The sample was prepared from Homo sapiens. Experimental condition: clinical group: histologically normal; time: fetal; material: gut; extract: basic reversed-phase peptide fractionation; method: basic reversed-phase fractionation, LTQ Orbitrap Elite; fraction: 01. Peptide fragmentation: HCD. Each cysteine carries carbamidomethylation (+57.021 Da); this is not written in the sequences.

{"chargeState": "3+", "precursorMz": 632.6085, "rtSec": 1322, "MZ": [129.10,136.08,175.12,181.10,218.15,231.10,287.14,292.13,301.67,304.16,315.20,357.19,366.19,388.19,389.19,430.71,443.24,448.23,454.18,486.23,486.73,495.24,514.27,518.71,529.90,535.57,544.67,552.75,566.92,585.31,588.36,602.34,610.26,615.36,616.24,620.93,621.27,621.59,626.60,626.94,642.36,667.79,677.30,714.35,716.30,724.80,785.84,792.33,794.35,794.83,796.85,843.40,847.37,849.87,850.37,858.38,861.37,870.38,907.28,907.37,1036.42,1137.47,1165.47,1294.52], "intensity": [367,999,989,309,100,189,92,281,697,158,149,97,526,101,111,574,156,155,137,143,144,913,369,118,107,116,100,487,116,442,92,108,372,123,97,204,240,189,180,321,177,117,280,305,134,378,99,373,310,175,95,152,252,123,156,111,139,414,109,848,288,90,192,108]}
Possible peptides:
* YQRNDDDEEEAARER (high, 99%)
Modified residues: none
Formula: C74H114N26O33
Calculated monoisotopic mass: 1894.8042 Da
Intensity explained: 59%
Bond coverage: 10 of 14
Species: Homo sapiens
Observed mass: 1894.804 Da
Fragment ions:
imm. Y	136.08
y1	175.12
y2-17	287.14
b2	292.13
y5(2+)	301.67
y2	304.16
y6-18(2+)	357.19
y6(2+)	366.19
y7(2+)	430.71
y3-17	443.24
b3	448.23
b7(2+)	454.18
y8-18(2+)	486.23
y8-18(2+)+i	486.73
y8(2+)	495.24
y4-17	514.27
b8(2+)	518.71
y9(2+)	552.75
y5-17	585.31
y10(2+)	610.26
parent-18(3+)	626.60
parent-17(3+)	626.94
b5	677.30
y6-17	714.35
y12(2+)	724.80
b6	792.33
y7-17	843.40